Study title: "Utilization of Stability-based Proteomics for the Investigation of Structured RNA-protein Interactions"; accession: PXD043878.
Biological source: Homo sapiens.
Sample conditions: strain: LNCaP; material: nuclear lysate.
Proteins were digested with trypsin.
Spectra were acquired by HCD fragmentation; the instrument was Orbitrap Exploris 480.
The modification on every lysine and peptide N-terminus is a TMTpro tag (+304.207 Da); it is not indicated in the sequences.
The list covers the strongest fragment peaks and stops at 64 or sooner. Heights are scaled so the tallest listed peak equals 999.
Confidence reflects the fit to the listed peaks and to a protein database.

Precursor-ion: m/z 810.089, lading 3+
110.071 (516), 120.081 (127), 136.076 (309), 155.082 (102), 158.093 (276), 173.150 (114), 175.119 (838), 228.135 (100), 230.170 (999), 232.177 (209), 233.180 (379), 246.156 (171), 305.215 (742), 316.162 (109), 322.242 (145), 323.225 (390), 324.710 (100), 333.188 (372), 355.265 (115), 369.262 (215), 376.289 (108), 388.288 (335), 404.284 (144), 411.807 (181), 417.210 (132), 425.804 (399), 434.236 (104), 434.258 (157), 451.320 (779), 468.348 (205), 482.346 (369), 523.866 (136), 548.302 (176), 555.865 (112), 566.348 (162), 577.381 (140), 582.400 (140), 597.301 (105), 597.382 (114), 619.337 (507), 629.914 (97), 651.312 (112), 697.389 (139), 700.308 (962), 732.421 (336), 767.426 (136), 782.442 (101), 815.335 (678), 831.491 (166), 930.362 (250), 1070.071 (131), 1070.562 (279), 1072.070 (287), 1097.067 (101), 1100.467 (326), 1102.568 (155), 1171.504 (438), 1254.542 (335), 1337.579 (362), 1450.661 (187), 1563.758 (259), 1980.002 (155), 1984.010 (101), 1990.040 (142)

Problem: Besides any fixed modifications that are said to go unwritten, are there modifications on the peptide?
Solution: Yes. Modification entry: oxidation on M4 and oxidation on M5.

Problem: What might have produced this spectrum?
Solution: KLLM[Oxidation]M[Oxidation]AGIDDCYTSAR, 0.99

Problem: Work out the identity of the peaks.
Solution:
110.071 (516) ?, 120.081 (127) ?, 136.076 (309) Y immonium, 155.082 (102) ?, 158.093 (276) y1-NH3, 173.150 (114) ?, 175.119 (838) y1, 228.135 (100) ?, 230.170 (999) ?, 232.177 (209) ?, 233.180 (379) ?, 246.156 (171) y2, 305.215 (742) tag ion, 316.162 (109) y3-NH3, 322.242 (145) ?, 323.225 (390) ?, 324.710 (100) ?, 333.188 (372) y3, 355.265 (115) ?, 369.262 (215) b1(2+), 376.289 (108) ?, 388.288 (335) ?, 404.284 (144) ?, 411.807 (181) ?, 417.210 (132) y4-NH3, 425.804 (399) b2(2+), 434.236 (104) y4, 434.258 (157) ?, 451.320 (779) ?, 468.348 (205) ?, 482.346 (369) b3(2+), 523.866 (136) ?, 548.302 (176) ?, 555.865 (112) b4(2+), 566.348 (162) ?, 577.381 (140) ?, 582.400 (140) ?, 597.301 (105) y5, 597.382 (114) ?, 619.337 (507) ?, 629.914 (97) ?, 651.312 (112) ?, 697.389 (139) ?, 700.308 (962) y6, 732.421 (336) ?, 767.426 (136) ?, 782.442 (101) ?, 815.335 (678) y7, 831.491 (166) ?, 930.362 (250) y8, 1070.071 (131) ?, 1070.562 (279) ?, 1072.070 (287) ?, 1097.067 (101) ?, 1100.467 (326) y10, 1102.568 (155) ?, 1171.504 (438) y11, 1254.542 (335) y12-CH4SO, 1337.579 (362) ?, 1450.661 (187) ?, 1563.758 (259) ?, 1980.002 (155) ?, 1984.010 (101) ?, 1990.040 (142) ?

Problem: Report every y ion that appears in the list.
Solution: y1, y2, y3, y4, y5, y6, y7, y8, y10 and y11.